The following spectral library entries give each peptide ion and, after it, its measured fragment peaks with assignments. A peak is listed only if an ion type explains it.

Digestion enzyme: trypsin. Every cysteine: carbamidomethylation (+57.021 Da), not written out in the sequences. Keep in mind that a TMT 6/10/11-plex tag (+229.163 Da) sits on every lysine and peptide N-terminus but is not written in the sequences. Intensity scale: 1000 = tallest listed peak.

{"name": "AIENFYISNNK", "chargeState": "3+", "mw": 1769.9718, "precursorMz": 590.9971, "mz_values": [120.081, 136.075, 202.082, 230.170, 273.212, 301.207, 376.275, 386.295, 414.290, 473.290, 490.318, 515.337, 543.333, 587.332, 604.360, 629.381, 657.375, 673.380, 674.365, 691.392, 776.448, 787.449, 804.441, 939.512, 950.487, 967.507], "intensity_values": [622, 1000, 32, 489, 40, 132, 304, 41, 194, 46, 213, 29, 282, 51, 163, 86, 927, 23, 109, 408, 344, 49, 621, 76, 13, 128], "assignment": ["F immonium", "Y immonium", "internal SN", "tag ion", "a1", "b1", "y1", "a2", "b2", "y2-NH3", "y2", "a3", "b3", "y3-NH3", "y3", "a4", "b4", "y4-H2O", "y4-NH3", "y4", "a5", "y5-NH3", "b5", "a6", "b6-NH3", "b6"]}
Match confidence: 99%